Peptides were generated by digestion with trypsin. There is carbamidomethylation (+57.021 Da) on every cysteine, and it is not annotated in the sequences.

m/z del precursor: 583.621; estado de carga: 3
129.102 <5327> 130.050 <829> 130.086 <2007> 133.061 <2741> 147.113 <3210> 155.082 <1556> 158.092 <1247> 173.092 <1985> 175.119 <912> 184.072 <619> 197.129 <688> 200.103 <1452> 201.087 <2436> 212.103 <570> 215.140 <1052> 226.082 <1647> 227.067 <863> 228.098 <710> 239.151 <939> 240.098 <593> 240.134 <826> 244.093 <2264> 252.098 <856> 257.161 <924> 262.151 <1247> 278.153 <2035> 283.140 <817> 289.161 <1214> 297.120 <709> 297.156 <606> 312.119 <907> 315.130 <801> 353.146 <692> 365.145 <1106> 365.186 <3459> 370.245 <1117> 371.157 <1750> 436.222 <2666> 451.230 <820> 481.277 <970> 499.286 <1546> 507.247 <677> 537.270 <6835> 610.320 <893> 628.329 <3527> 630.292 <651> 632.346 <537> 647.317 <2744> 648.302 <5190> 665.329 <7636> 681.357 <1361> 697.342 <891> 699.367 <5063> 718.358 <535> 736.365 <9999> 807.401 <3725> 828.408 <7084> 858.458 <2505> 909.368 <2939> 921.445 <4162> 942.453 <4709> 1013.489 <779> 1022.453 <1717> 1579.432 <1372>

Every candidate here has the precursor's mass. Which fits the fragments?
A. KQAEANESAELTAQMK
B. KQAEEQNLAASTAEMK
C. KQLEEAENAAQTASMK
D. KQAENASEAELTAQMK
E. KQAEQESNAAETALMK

Best fit: C

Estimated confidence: near certain, 99%
Identified fragments:
- 147.113: y1
- 278.153: y2
- 365.186: y3
- 436.222: y4
- 537.270: y5
- 665.329: y6
- 736.365: y7
- 807.401: y8
- 921.445: y9
- 257.161: b2
- 370.245: b3
- 499.286: b4
- 628.329: b5
- 699.367: b6
- 828.408: b7
- 942.453: b8
- 1013.489: b9
- 507.247: b9^2
- 129.102: y1-H2O
- 130.086: y1-NH3
- 647.317: y6-H2O
- 648.302: y6-NH3
- 718.358: y7-H2O
- 239.151: b2-H2O
- 240.134: b2-NH3
- 481.277: b4-H2O
- 610.320: b5-H2O
- 681.357: b6-H2O
- 155.082: internal TA-H2O
- 173.092: internal TA
- 200.103: internal AQ
- 201.087: internal EA
- 226.082: internal EN-H2O
- 244.093: internal EN
- 297.120: internal AEN-H2O
- 315.130: internal AEN